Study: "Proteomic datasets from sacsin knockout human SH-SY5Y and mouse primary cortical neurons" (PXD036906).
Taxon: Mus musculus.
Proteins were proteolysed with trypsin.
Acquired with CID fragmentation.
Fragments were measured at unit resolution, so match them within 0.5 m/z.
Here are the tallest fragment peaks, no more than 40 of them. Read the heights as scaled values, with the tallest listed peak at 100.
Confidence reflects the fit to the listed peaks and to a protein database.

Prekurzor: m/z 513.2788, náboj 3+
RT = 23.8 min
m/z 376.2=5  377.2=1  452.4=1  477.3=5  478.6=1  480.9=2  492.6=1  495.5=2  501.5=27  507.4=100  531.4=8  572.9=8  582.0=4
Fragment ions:
  376.2 y1 +K[TMT6plex]
  477.3 y2 +T
  531.4 b10++
  582.0 b11++ +T
  572.9 b11-H2O++
  507.4 parent-H2O+++
  377.2 y1 iso1
Proposed peptides:
1. [TMT6plex]-GGAGTSQDGTTK[TMT6plex] - 90%
Modified residues: a TMT 6/10/11-plex tag on the N-terminus and a TMT 6/10/11-plex tag on K12 | Formula: C57[13C]8H110N16[15N]2O24 | Theoretical neutral mass: 1536.8149 Da | Species: Mus musculus | Precursor neutral mass: 1536.815 Da | Stretches of unproven order: G1-T10